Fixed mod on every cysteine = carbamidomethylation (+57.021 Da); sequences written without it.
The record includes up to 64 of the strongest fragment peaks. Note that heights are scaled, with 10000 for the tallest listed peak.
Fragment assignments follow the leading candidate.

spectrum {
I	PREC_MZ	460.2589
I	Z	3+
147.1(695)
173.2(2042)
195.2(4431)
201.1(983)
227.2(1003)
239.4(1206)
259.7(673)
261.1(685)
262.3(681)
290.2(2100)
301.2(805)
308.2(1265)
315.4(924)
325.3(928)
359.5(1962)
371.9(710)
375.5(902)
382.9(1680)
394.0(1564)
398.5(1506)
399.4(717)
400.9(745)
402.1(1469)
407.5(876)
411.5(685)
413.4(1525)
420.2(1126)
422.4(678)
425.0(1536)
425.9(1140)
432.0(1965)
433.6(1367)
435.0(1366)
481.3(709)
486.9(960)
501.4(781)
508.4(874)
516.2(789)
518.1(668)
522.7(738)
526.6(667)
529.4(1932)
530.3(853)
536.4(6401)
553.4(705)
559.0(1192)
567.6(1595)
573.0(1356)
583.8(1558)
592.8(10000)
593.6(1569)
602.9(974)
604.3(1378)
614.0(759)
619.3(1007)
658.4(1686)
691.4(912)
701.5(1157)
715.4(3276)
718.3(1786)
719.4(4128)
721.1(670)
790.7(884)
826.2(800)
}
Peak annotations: y(1) +K 147.1, y(3)++ +VV 173.2, y(5) +SP 529.4, y(6) +E 658.4, y(7) +G 715.4, y(8)++ +K 422.4, y(9)++ +E 486.9, y(11)++ +IV 592.8, b(2) +GH 195.2, b(3) +I 308.2, b(11)++ 567.6, b(3)-H2O 290.2, b(5) or y(10)++ 536.4, y(5) M+1 530.3
Candidate: GHIVEKGESPVVK
Estimated confidence: very high
Lower-ranked matches: none
Chemical formula: C61H103N17O19 | Calculated monoisotopic mass: 1377.7616 Da | Mass error: -4.9 ppm | Share of listed intensity explained: 40% | Backbone bonds with an ion: 10 of 12 | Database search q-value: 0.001 | Protein's organism: Saccharomyces cerevisiae | Precursor neutral mass: 1377.755 Da | Order taken from the database: G1-H2, S9-P10

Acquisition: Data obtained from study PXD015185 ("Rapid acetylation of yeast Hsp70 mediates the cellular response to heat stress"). Source organism: Saccharomyces cerevisiae. His6-Ssa1 affinity purification; SDS-PAGE gel plug, reduction, alkylation, trypsin digestion; C8 trap and C18 nano-LC 90 min gradient; Q Exactive Orbitrap data-dependent HCD MS/MS; MaxQuant LFQ. The peptides result from digestion with trypsin. Low-resolution MS/MS; allow 0.5 m/z on fragment masses.